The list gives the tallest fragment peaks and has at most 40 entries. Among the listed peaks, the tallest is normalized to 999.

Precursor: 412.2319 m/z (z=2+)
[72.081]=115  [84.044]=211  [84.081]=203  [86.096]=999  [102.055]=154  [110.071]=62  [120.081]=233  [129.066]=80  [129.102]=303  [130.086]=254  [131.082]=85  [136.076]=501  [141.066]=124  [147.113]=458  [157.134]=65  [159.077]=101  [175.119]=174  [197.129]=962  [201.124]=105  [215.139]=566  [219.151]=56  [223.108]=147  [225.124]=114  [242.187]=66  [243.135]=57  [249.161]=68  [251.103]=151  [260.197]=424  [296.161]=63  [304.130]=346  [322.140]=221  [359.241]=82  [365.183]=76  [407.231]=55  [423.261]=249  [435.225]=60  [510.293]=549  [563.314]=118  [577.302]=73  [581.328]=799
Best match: ELASYLK
Confidence: 99%
Calculated mass: 822.4487 Da; Mass error: +0.6 ppm; Matched intensity: 77%; Protein: Glycerol-3-phosphate dehydrogenase (TGME49_263730, S8GML9); Position in protein: 388-394; Measured neutral mass: 822.449 Da; Order not shown by the fragments: E1-L2
Ions assigned: imm(E-H2O) at 84.044; imm(K-NH3) at 84.081; imm(L/I) at 86.096; a1 at 102.055; y1-H2O at 129.102; y1-NH3 at 130.086; int. AS-CO at 131.082; imm(Y) at 136.076; int. AS-H2O at 141.066; y1 at 147.113; int. AS at 159.077; a2 at 215.139; int. SY-CO at 223.108; b2-H2O at 225.124; y2-H2O at 242.187; b2 at 243.135; int. SY at 251.103; y2 at 260.197; b3-H2O at 296.161; int. ASY-H2O at 304.130; int. ASY at 322.140; y3 at 423.261; int. LASY at 435.225; y4 at 510.293; y5-H2O at 563.314; y5 at 581.328

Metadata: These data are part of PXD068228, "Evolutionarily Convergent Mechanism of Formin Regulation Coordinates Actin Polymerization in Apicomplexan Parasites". Species sampled: Toxoplasma gondii ME49. Sample conditions: strain: ME49; extract: in-gel tryptic digest. The peptides result from digestion with trypsin. Which instrument? Orbitrap Eclipse.